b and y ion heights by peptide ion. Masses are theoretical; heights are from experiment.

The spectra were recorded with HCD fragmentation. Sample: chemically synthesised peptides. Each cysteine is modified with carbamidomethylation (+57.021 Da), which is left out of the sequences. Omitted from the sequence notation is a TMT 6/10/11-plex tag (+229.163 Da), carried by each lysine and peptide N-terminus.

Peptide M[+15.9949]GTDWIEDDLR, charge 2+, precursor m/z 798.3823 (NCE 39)
175.119 22 y1
288.203 100 y2
377.206 2 b1
403.230 17 y3
518.257 5 y4
647.299 2 y5
650.302 4 b4
760.384 2 y6
836.381 2 b5
946.463 14 y7
1061.490 4 y8
1219.559 3 y10

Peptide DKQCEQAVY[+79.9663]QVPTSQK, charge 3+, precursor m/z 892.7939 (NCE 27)
345.197 6 b1
376.276 6 y1
395.237 15 y5 2+
495.776 2 b4 2+
504.334 3 y2
560.297 8 b5 2+
591.366 4 y3
624.326 13 b6 2+
659.845 22 b7 2+
692.414 3 y4
709.379 29 b8 2+
789.467 100 y5
830.894 19 b9 2+
888.535 11 y6
894.923 52 b10 2+
944.457 90 b11 2+
1016.594 5 y7
1119.587 2 b5
1166.592 2 y15 2+
1247.645 3 b6
1259.623 6 y8
1318.683 3 b7
1358.692 3 y9
1417.751 2 b8
1429.729 2 y10

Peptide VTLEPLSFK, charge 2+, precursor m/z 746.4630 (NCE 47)
329.239 85 b1
376.276 47 y1
430.286 100 b2
523.344 22 y2
543.370 34 b3
610.376 31 y3
672.413 34 b4
723.460 7 y4
769.466 7 b5
820.513 25 y5
882.550 2 b6
949.556 2 y6
969.582 1 b7
1062.640 1 y7
1163.687 1 y8

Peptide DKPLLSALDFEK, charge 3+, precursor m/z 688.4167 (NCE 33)
326.697 3 y3 2+
345.197 30 b1
351.731 23 b2 2+
376.276 36 y1
440.753 2 y5 2+
456.800 47 b4 2+
505.318 32 y2
513.342 64 b5 2+
556.858 73 b6 2+
592.376 93 b7 2+
648.918 54 b8 2+
652.387 78 y3
702.455 11 b2
706.432 100 b9 2+
767.414 72 y4
779.966 13 b10 2+
844.487 10 b11 2+
860.026 23 y11 2+
880.498 33 y5
912.592 8 b4
951.535 21 y6
1025.676 4 b5
1038.567 24 y7
1112.708 3 b6
1151.651 7 y8
1183.745 4 b7
1264.735 3 y9
1361.788 8 y10
1411.856 3 b9

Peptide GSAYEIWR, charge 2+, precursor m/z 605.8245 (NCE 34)
175.119 98 y1
287.192 10 b1
361.198 11 y2
374.224 9 b2
445.261 18 b3
474.282 45 y3
603.325 4 y4
608.324 26 b4
737.367 100 b5
766.388 5 y5
837.425 5 y6
850.451 56 b6
924.457 5 y7
1036.530 11 b7

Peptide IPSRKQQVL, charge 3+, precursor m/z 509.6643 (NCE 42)
132.102 9 y1
231.170 16 y2
342.224 6 b4 2+
343.254 100 b1
440.307 2 b2
500.827 1 y6 2+
520.853 9 b5 2+
527.339 11 b3
584.882 12 b6 2+
592.869 67 y8 2+
648.911 3 b7 2+
683.440 5 b4
844.545 3 y5
1184.731 5 y8

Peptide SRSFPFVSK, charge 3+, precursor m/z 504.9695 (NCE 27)
237.155 11 b2 2+
280.671 18 b3 2+
281.692 4 y3 2+
354.206 20 b4 2+
376.276 26 y1
402.732 11 b5 2+
403.752 20 y5 2+
463.308 100 y2
473.303 3 b2
476.266 32 b6 2+
477.287 8 y6 2+
525.800 34 b7 2+
562.376 50 y3
569.316 6 b8 2+
709.445 12 y4
806.497 11 y5
951.525 3 b6
953.566 3 y6